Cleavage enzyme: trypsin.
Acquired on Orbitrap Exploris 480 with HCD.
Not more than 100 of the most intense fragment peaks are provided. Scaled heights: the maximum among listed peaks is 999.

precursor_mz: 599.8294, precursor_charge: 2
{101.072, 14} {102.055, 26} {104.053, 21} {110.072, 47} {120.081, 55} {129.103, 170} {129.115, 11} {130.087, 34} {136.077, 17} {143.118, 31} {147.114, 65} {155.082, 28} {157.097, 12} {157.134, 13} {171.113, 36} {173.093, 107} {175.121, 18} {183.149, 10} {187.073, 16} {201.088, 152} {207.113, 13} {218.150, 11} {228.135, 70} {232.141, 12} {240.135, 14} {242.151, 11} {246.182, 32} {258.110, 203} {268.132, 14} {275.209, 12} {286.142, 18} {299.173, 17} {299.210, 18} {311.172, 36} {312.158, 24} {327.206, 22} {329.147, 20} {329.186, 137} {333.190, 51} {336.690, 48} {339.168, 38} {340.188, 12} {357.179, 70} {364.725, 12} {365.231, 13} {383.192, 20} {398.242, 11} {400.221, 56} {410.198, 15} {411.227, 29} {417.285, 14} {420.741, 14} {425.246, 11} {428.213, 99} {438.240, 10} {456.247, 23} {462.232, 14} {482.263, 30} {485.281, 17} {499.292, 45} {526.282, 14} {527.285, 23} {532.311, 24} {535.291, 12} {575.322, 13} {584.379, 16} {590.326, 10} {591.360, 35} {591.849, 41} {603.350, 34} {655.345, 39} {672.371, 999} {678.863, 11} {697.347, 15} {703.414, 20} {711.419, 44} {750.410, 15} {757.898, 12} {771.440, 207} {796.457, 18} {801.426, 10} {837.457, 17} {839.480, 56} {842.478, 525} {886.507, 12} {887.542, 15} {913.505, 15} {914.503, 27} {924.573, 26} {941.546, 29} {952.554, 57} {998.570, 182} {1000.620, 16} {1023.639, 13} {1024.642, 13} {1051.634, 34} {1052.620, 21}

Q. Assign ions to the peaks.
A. [(175.121, "y1"), (232.141, "y2"), (333.190, "y3"), (462.232, "y4"), (575.322, "y5"), (672.371, "y6"), (336.690, "y6²⁺"), (771.440, "y7"), (842.478, "y8"), (941.546, "y9"), (998.570, "y10"), (201.088, "b2"), (258.110, "b3"), (357.179, "b4"), (428.213, "b5"), (527.285, "b6"), (655.345, "y6-NH3"), (339.168, "b4-H2O"), (173.093, "a2"), (329.186, "a4"), (400.221, "a5"), (499.292, "a6"), (129.103, "internal GV-CO"), (143.118, "internal VA-CO"), (157.097, "internal GV"), (171.113, "internal VA"), (187.073, "internal EG"), (228.135, "internal GVA"), (268.132, "internal EGV-H2O"), (286.142, "internal EGV"), (327.206, "internal GVAV"), (340.188, "internal PLE"), (102.055, "imm(E)"), (129.115, "imm(R)")]

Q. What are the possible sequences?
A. AEGVAVPLETGR
Chance of being right: 99%